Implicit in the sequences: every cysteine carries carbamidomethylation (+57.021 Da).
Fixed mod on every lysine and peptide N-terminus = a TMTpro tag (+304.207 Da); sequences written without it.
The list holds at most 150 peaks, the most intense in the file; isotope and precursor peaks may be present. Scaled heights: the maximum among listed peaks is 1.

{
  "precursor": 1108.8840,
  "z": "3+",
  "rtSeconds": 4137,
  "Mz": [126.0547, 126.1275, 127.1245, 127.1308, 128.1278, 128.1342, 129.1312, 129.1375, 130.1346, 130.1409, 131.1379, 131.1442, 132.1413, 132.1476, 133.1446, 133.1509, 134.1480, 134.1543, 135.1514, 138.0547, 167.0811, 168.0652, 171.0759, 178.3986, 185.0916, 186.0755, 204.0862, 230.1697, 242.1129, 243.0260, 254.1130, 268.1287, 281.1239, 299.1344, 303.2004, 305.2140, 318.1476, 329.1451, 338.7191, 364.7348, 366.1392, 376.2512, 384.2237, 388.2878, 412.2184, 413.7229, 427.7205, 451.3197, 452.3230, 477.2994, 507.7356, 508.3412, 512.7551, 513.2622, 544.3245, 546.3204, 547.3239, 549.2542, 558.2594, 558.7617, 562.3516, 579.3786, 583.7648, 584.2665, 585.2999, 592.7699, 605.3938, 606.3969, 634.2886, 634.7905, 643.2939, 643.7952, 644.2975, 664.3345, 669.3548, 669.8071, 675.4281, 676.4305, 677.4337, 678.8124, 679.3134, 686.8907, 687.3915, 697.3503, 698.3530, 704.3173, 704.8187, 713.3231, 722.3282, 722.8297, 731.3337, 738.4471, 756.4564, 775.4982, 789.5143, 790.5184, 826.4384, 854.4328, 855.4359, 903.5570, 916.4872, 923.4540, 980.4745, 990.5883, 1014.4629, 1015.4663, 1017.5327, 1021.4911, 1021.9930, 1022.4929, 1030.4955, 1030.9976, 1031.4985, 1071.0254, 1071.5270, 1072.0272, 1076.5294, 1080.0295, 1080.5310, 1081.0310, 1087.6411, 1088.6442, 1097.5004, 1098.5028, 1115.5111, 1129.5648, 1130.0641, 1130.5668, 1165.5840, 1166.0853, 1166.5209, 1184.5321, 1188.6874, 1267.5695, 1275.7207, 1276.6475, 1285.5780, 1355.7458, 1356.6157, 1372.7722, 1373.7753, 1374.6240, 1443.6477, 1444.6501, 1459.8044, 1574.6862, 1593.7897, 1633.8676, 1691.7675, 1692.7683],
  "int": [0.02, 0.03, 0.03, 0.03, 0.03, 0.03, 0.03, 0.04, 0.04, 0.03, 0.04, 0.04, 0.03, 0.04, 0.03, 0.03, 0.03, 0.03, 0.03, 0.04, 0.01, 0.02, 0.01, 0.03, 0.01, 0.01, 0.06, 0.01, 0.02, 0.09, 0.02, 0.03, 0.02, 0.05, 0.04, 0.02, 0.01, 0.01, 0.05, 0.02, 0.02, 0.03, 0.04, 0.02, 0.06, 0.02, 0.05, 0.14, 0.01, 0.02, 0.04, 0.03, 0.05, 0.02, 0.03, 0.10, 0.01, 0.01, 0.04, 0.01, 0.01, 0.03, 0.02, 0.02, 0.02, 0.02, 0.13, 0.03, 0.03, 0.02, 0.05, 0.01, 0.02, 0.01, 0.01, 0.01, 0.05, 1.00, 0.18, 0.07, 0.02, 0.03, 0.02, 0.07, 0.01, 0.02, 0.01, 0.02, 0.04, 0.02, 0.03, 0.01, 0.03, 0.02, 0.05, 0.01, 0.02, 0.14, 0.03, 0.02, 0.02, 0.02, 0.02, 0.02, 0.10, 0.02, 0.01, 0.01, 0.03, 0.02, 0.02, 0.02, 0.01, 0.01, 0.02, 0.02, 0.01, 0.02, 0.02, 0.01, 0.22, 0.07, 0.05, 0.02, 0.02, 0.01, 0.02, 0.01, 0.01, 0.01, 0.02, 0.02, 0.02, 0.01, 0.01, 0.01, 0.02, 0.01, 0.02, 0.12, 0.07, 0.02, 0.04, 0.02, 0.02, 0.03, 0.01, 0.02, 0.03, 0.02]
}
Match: ATS(+79.97)PLCTSTASMVSSSPSTPSNIPQK
Match probability: 99%
Mods: phosphorylation on S3 | Chemical formula: C124[13C]14H233N32[15N]4O51PS2 | Precursor error: +0.8 ppm | Backbone bonds with an ion: 18 of 25 | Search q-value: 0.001 | Protein match: CAP-Gly domain-containing linker protein 1 (CLIP1, P30622) | Position in protein: 145-170 | Precursor neutral mass: 3323.630 Da | Order not fixed by the main ion series: S3-L5, S8-A10, S11-V13
What each peak is: y3 676.4305; y7 1087.6411; y3 isotope 677.4337; b5 854.4328; y1 451.3197; y10 1372.7722; b6 1014.4629; b3-H3PO4 546.3204; y7 isotope 1088.6442; y10 isotope 1373.7753; int. PSNI 412.2184; int. PSN 299.1344; y4 789.5143; y3 2+ 338.7191; b7-H2O 1097.5004; b11-H2O 1443.6477; reporter ion 131.1379; reporter ion 130.1346; reporter ion 129.1375; reporter ion 131.1442; reporter ion 132.1476; reporter ion 135.1514; reporter ion 128.1278; b1 376.2512; reporter ion 130.1409; y10 2+ 686.8907; reporter ion 128.1342; y2 579.3786; reporter ion 133.1509; reporter ion 134.1543; reporter ion 133.1446; reporter ion 129.1312; b5-H3PO4 756.4564; reporter ion 127.1245; reporter ion 127.1308; reporter ion 134.1480; reporter ion 132.1413; b5 isotope 855.4359; reporter ion 126.1275; b12-H2O 1574.6862; y7 2+ 544.3245; b13 1691.7675; b6 isotope 1015.4663; b10-H2O 1356.6157; intact tag 305.2140; y5 903.5570; y8 1188.6874; b8-H2O 1184.5321; b7 1115.5111; int. PSTPSN 584.2665; b9-H2O 1285.5780; b10 1374.6240; y11 1459.8044; a5 826.4384; y10 2+ isotope 687.3915; b11-H2O isotope 1444.6501; b13 isotope 1692.7683; b2 477.2994; int. PSN-H2O 281.1239; b7-H2O isotope 1098.5028; b6-H3PO4 916.4872; y13 1633.8676; y6 990.5883; y9 1275.7207; y1 isotope 452.3230; y4 isotope 790.5184; b13-H3PO4 1593.7897; int. SP-H2O 167.0811; int. SP 185.0916; y10-NH3 1355.7458; y2-NH3 562.3516; b3-H3PO4 isotope 547.3239; b10-H3PO4 1276.6475; int. SMV 318.1476; b7-H3PO4 1017.5327

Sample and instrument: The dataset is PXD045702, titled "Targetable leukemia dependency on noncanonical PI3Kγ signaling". The sample analysed here came from Homo sapiens. The sample: extract: phosphopeptide enrichment (Fe-NTA). The protease here was trypsin. Data were collected with HCD fragmentation on Orbitrap Fusion Lumos.